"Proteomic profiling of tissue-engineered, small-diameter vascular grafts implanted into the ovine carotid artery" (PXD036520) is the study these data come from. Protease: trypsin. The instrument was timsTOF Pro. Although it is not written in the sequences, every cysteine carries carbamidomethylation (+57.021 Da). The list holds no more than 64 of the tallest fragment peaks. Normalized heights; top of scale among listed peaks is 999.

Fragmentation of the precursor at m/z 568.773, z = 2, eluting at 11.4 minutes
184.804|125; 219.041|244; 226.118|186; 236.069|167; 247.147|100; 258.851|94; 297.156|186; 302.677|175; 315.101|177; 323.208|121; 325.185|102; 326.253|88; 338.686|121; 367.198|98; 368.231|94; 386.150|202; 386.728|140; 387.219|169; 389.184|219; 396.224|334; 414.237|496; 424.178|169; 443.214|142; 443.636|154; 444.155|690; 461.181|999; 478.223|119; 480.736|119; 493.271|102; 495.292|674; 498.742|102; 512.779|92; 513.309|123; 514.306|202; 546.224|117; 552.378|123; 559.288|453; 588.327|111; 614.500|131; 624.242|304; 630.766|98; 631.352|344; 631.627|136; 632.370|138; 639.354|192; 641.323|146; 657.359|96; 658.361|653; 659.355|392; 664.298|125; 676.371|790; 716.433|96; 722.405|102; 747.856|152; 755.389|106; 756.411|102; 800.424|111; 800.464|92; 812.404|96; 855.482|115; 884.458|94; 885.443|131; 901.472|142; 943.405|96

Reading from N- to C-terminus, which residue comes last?
Residue: glycine (G).

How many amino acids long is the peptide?
Length: 10 residues.

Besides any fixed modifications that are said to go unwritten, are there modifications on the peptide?
No, none to report.

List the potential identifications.
EGKVVYPQCG
Chance of being right: 0.99
Close rivals: none close

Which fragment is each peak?
461.18 -> y4; 676.37 -> b6; 444.16 -> y4-NH3; 495.29 -> b5-H2O; 658.36 -> b6-H2O; 414.24 -> b4; 396.22 -> b4-H2O; 624.24 -> y5; 389.18 -> internal YPQ; 386.15 -> internal PQC; 226.12 -> internal PQ; 297.16 -> b3-H2O; 387.22 -> b7++; 236.07 -> y2; 901.47 -> b8; 513.31 -> b5; 338.69 -> b6++; 884.46 -> b8-NH3